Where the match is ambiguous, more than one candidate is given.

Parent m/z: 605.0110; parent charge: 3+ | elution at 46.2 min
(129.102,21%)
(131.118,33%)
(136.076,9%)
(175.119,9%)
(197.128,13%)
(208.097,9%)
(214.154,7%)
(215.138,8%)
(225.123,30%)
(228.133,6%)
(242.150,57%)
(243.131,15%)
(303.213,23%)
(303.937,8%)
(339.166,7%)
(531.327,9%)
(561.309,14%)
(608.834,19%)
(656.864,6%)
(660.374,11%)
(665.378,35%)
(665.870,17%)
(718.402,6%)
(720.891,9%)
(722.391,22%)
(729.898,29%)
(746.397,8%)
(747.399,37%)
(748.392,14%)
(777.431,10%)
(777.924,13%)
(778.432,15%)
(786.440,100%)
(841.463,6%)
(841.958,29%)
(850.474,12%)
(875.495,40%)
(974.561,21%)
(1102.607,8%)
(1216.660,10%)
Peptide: IQLELNQVKSEIDRK
Confidence: 0.99
Molecular formula: C78H137N23O26
Precursor mass error: +0.4 ppm
Backbone bonds with an ion: 10 of 14
Precursor neutral mass: 1812.011 Da
What each peak is: 129.102: y1-H2O, 214.154: a2, 225.123: b2-NH3, 228.133: internal LN, 242.150: b2, 303.213: y2, 531.327: y4, 608.834: y10(2+), 656.864: y11-NH3(2+), 665.378: y11(2+), 720.891: y12-H2O(2+), 729.898: y12(2+), 747.399: y6, 777.431: y13-H2O(2+), 777.924: y13-NH3(2+), 778.432: y13-NH3(2+) 13C, 786.440: y13(2+), 841.463: y14-H2O(2+), 841.958: y14-NH3(2+), 850.474: y14(2+), 875.495: y7, 974.561: y8, 1216.660: y10

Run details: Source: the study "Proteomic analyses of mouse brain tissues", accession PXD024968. The sample was prepared from Mus musculus. The protease used was trypsin. Spectra were acquired by HCD fragmentation; the instrument was Q Exactive HF.